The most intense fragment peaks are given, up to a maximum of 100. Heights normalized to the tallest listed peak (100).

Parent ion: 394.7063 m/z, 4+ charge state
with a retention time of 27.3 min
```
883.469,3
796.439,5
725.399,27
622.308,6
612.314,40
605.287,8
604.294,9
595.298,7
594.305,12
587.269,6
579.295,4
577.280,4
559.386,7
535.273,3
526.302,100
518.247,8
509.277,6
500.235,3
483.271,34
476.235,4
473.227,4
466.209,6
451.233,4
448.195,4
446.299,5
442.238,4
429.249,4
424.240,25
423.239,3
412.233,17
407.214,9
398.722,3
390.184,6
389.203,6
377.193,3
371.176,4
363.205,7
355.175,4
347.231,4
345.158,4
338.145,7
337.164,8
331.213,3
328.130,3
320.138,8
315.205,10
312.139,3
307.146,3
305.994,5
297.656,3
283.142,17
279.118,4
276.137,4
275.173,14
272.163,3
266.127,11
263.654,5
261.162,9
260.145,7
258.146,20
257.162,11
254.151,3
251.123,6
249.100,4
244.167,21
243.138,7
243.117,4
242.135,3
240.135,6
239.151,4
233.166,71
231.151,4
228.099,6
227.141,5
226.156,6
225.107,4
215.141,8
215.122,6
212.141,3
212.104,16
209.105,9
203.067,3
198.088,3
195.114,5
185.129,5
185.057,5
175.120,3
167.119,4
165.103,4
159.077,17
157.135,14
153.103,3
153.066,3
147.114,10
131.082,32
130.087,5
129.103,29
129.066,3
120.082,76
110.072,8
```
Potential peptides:
#1 KMFQSASALEAHQK (prob. 0.99)
PTMs: none | Formula: C68H110N20O21S | Theoretical neutral mass: 1574.7875 Da | Explained intensity: 41% | Stretches of unproven order: K1-M2
Assignments: 110.072 imm(H), 120.082 imm(F), 129.103 y1-H2O, 130.087 y1-NH3, 147.114 y1, 243.117 b2-NH3, 254.151 internal-SAL-H2O, 257.162 y2-H2O, 258.146 y2-NH3, 260.145 b2, 272.163 internal-SAL, 275.173 y2, 297.656 y5-H2O++, 337.164 internal-AHQ, 363.205 y6++, 389.203 b3-H2O, 390.184 b3-NH3, 398.722 y7++, 407.214 b3, 412.233 y3, 442.238 y8++, 451.233 internal-LEAH, 466.209 internal-EAHQ, 483.271 y4, 518.247 b4-NH3, 535.273 b4, 594.305 y5-H2O, 604.294 b5-H2O, 612.314 y5, 622.308 b5, 725.399 y6, 796.439 y7, 883.469 y8

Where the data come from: Sampled organism(s): Homo sapiens. The enzyme used for digestion was trypsin. The method of fragmentation was HCD.